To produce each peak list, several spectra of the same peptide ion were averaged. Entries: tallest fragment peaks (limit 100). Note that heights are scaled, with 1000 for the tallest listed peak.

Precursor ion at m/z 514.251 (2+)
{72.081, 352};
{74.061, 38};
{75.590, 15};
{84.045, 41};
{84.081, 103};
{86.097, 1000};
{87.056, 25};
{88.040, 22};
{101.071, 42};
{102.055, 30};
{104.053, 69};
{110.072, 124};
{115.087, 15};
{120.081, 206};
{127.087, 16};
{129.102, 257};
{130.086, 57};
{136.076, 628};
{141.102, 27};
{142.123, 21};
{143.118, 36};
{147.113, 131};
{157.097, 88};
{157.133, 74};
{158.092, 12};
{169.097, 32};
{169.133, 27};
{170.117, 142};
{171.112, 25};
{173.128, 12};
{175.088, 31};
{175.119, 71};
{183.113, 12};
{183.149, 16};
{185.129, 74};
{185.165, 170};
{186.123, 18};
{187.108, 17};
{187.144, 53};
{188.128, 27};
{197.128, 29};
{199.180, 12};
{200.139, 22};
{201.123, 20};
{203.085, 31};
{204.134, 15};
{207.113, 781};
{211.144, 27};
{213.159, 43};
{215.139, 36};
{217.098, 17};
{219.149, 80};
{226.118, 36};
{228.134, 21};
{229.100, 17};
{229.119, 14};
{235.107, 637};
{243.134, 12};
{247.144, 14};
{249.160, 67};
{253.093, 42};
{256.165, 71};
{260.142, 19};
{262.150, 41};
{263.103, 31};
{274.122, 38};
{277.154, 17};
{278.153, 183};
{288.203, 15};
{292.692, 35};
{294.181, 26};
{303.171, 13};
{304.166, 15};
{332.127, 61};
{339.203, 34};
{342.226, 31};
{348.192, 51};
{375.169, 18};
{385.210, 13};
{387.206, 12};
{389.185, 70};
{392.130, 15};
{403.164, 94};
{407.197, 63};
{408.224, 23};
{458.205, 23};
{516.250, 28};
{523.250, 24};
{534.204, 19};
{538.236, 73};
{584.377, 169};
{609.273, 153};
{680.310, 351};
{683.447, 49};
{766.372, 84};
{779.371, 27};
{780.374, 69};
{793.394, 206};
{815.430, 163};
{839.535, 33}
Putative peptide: AYIAAMEMK
Certainty: 0.99
Modifications: none
Protein match: DNA-binding transcriptional repressor RacR (racR, P76062)
Order taken from the database: A1-Y2
Interpreted peaks:
84.045 immonium E-H2O
84.081 immonium K-NH3
86.097 immonium L/I
102.055 immonium E
104.053 immonium M
129.102 y1-H2O+
130.086 y1-NH3+
136.076 immonium Y
147.113 y1+
157.133 internal IA-CO
175.088 internal AM-CO
185.129 internal IA
203.085 internal AM
207.113 a2+
217.098 b2-H2O+
235.107 b2+
249.160 internal YI-CO
256.165 internal IAA
260.142 y2-H2O+
274.122 internal AAM
277.154 internal YI
278.153 y2+
332.127 internal AME
348.192 b3+
387.206 internal IAAM
389.185 y3-H2O+
392.130 internal MEM
403.164 internal AAME
407.197 y3+
538.236 y4+
609.273 y5+
680.310 y6+
793.394 y7+

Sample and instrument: The sample was taken from Escherichia coli. Fragmentation = HCD.